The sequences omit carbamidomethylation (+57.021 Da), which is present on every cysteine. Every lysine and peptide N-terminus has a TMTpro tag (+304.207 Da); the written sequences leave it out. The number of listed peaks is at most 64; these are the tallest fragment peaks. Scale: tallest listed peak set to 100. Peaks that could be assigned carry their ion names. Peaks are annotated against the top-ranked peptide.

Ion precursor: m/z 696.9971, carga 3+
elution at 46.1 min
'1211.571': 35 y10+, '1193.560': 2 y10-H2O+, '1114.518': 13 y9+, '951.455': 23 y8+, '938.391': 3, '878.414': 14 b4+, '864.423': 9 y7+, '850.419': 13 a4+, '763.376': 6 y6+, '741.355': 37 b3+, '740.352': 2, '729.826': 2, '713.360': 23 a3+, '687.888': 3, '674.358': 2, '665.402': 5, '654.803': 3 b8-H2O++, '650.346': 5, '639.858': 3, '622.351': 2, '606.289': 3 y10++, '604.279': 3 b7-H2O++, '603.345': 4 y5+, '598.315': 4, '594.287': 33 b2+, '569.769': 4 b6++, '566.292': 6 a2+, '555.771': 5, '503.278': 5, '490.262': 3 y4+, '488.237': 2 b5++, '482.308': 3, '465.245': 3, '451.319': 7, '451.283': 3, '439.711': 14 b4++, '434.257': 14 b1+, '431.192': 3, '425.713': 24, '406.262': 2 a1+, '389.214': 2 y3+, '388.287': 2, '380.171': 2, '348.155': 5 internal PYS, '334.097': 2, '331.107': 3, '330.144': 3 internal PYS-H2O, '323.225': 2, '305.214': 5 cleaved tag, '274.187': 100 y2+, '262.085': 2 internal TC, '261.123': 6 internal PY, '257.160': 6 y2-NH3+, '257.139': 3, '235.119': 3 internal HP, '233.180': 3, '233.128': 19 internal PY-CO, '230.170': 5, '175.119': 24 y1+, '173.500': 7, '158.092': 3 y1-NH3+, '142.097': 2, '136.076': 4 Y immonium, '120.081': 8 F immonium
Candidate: ECFHPYSTCITDVR (0.99)
Elemental formula: C84[13C]7H138N22[15N]2O28S2
Theoretical neutral mass: 2087.9729 Da
Error: -1.7 ppm
Intensity explained: 80%
Neutral mass: 2087.969 Da

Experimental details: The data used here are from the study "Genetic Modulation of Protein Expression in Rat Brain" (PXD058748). Material from Rattus norvegicus was analysed. The sample: material: whole brain. Proteolysis: trypsin. For these measurements the instrument was Orbitrap Fusion and fragmentation was done by HCD.